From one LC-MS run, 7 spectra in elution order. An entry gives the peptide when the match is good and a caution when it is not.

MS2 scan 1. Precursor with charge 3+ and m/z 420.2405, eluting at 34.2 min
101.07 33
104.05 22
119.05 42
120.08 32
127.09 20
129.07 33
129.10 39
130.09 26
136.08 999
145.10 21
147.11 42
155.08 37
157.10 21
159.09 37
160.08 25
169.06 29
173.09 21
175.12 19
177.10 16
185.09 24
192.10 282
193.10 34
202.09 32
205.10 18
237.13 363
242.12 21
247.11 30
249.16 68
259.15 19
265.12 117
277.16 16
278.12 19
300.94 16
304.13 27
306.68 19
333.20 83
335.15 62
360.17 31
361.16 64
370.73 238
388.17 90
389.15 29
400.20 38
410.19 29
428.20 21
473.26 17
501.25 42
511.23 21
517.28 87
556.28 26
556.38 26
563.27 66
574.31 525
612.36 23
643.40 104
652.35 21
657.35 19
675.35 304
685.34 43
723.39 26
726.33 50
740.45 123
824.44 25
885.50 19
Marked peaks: 147.11 y1 +K, 740.45 y7, 370.73 y7++, 130.09 y1-NH3, 169.06 b2-NH3, 388.17 b4-H2O, 389.15 b4-NH3, 501.25 b5-H2O, 685.34 b7-H2O, 101.07 a1, 136.08 Y immonium
Sequences that fit:
- QGGYIPSVRPGK (prob. 60%)

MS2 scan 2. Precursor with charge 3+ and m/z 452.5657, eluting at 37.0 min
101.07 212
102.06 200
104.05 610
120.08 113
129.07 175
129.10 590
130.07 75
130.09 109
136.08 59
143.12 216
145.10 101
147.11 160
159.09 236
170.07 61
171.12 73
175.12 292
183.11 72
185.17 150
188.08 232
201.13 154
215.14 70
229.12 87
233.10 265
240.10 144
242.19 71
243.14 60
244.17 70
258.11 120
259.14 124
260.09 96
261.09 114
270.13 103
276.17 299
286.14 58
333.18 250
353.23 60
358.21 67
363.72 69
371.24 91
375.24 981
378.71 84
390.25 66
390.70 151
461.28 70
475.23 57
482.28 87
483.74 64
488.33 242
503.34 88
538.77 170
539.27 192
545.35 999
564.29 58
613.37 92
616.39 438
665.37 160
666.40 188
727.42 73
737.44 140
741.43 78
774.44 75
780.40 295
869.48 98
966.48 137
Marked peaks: 175.12 y1 +R, 390.25 y3 +SK, 503.34 y4 +I, 666.40 y5 +Y, 737.44 y6 +A, 564.29 y10++, 229.12 b2 +LD, 966.48 y8-NH3, 483.74 y8-NH3++, 201.13 a2, 104.05 M immonium, 136.08 Y immonium
Sequences that fit:
- LDSGDMAYISKR (prob. 99%)
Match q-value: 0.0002
Probable second peptide in the scan: LKELEQAGIVTR (3+), giving 242.19 b2, 276.17 y2, 371.24 b3, 375.24 y3, 488.33 y4, 545.35 y5, 613.37 b5, 616.39 y6, 741.43 b6, 869.48 b8

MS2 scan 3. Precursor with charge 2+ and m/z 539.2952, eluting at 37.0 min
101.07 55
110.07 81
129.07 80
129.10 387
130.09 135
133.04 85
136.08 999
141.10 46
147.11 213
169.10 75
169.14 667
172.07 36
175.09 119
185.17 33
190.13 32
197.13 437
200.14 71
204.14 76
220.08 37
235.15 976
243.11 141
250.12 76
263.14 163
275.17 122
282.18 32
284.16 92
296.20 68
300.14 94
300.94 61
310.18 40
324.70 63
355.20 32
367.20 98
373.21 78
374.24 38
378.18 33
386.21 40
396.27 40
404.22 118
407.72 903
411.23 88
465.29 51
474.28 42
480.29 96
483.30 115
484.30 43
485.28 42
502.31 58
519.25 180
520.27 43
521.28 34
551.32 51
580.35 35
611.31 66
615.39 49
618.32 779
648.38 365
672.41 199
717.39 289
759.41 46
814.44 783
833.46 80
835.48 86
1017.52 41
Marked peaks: 147.11 y1 +K, 374.24 y3 +NI, 502.31 y4 +Q, 615.39 y5 +L, 672.41 y6 +G, 835.48 y7 +Y, 129.07 b2 +AG, 243.11 b3 +N, 129.10 y1-H2O, 130.09 y1-NH3, 484.30 y4-H2O, 485.28 y4-NH3, 101.07 a2, 136.08 Y immonium
Sequences that fit:
- AGNYGLQNIK (prob. 95%)
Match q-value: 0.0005
Probable second peptide in the scan: YVPVVDEAGK (2+), giving 204.14 y2, 263.14 b2, 275.17 y3, 404.22 y4, 519.25 y5, 618.32 y6, 717.39 y7, 814.44 y8

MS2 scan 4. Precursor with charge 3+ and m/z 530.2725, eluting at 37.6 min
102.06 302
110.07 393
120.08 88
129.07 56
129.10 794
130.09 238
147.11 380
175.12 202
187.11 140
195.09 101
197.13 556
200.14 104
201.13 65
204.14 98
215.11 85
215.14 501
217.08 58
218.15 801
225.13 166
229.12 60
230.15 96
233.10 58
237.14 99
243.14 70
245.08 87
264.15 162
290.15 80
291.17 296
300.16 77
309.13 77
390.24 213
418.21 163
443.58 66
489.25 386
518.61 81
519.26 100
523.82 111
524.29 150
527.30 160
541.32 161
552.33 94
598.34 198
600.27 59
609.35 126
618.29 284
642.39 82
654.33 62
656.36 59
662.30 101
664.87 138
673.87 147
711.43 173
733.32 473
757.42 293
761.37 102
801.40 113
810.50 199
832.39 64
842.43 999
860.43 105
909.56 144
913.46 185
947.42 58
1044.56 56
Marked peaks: 175.12 y1 +R, 290.15 y2 +D, 418.21 y3 +Q, 489.25 y4 +A, 618.29 y5 +E, 733.32 y6 +D, 832.39 y7 +V, 947.42 y8 +D, 230.15 b2 +TK, 642.39 b6, 757.42 b7 +D, 102.06 E immonium
Sequences that fit:
- TKIDALDVDEAQDR (prob. 99%)
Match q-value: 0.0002 | Protein's organism: Carnobacterium divergens

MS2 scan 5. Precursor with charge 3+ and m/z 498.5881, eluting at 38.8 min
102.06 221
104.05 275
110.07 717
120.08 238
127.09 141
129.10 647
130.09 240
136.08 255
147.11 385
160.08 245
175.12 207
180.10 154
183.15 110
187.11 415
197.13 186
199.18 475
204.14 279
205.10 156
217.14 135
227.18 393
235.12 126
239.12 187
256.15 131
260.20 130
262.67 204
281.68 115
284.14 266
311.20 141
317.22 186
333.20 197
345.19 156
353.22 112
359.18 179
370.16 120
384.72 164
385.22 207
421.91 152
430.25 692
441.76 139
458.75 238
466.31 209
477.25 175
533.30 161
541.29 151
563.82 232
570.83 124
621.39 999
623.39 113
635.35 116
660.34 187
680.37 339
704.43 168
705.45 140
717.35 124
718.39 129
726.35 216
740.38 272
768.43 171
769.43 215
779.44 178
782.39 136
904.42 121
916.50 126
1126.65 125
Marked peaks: 147.11 y1 +K, 333.20 y2 +W, 430.25 y3 +P, 660.34 y5 +TE, 904.42 y7 +DE, 477.25 b4, 129.10 y1-H2O, 130.09 y1-NH3, 541.29 y4-H2O, 102.06 E immonium, 136.08 Y immonium
Sequences that fit:
- ANKYIDETEPWK (prob. 99%)
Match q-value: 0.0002

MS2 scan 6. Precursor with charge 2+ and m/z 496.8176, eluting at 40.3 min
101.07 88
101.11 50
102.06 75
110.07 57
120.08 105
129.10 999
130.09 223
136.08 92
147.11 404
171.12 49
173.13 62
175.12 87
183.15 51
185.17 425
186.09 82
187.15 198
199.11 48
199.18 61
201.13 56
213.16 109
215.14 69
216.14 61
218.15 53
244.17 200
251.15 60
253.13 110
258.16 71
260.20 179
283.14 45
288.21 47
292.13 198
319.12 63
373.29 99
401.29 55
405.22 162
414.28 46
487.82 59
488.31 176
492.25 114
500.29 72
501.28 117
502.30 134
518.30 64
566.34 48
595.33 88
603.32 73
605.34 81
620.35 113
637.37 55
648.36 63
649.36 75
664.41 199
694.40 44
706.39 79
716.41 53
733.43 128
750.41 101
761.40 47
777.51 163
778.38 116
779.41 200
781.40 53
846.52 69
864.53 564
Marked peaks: 147.11 y1 +K, 260.20 y2 +L, 373.29 y3 +I, 664.41 y5 +YQ, 864.53 y7 +SI, 216.14 b2 +KS, 620.35 b5 +IYQ, 733.43 b6 +I, 846.52 b7 +L, 129.10 y1-H2O, 130.09 y1-NH3, 199.11 b2-NH3, 603.32 b5-NH3, 716.41 b6-NH3, 101.11 a1, 487.82 parent-H2O++, 488.31 parent-NH3++, 405.22 IYQ internal, 518.30 IYQI internal, 101.07 Q immonium, 136.08 Y immonium
Sequences that fit:
- KSIYQILK (prob. 99%)
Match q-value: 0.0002 | Protein's organism: Carnobacterium divergens

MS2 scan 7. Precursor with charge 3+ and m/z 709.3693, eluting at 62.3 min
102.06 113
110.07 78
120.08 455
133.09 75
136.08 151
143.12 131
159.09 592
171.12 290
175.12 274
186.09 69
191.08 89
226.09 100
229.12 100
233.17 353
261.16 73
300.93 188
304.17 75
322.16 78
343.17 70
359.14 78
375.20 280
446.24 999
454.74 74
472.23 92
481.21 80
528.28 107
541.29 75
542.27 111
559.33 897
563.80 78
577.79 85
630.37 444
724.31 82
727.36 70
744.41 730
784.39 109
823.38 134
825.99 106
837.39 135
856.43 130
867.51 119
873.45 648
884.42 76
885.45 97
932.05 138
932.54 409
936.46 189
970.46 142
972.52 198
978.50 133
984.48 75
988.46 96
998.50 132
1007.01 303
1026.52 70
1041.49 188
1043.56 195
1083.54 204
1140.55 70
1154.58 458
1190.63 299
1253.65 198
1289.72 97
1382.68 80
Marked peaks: 175.12 y1 +R, 304.17 y2 +E, 375.20 y3 +A, 446.24 y4 +A, 559.33 y5 +L, 630.37 y6 +A, 744.41 y7 +N, 873.45 y8 +E, 972.52 y9 +V, 1043.56 y10 +A, 1190.63 y11 +F, 885.45 y16++, 978.50 y17++ +W, 1007.01 y18++ +G, 171.12 b2 +IG, 472.23 b4 +WD, 837.39 b7 +LDH, 936.46 b8 +V, 1083.54 b9 +F, 542.27 b9++, 1154.58 b10 +A, 577.79 b10++, 1253.65 b11 +V, 784.39 b14++ +ENA, 856.43 y8-NH3, 998.50 y18-NH3++, 143.12 a2, 186.09 NA internal, 229.12 DL internal, 343.17 VEN internal, 359.14 GWD internal, 481.21 DLDH internal, 102.06 E immonium, 110.07 H immonium, 120.08 F immonium, 159.09 W immonium
Sequences that fit:
- IGWDLDHVFAVENALAAER (prob. 99%)
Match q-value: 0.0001

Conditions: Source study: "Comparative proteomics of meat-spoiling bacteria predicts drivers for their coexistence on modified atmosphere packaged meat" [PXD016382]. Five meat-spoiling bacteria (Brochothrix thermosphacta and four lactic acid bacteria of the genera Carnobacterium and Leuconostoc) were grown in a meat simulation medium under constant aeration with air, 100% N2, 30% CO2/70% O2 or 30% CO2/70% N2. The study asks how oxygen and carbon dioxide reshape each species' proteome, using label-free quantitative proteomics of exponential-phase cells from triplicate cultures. Sample conditions: material: bacterial cells; medium: meat simulation medium; time: exponential growth phase. Proteins were subjected to digestion with trypsin. Instrument = Q Exactive HF-X; fragmentation = HCD.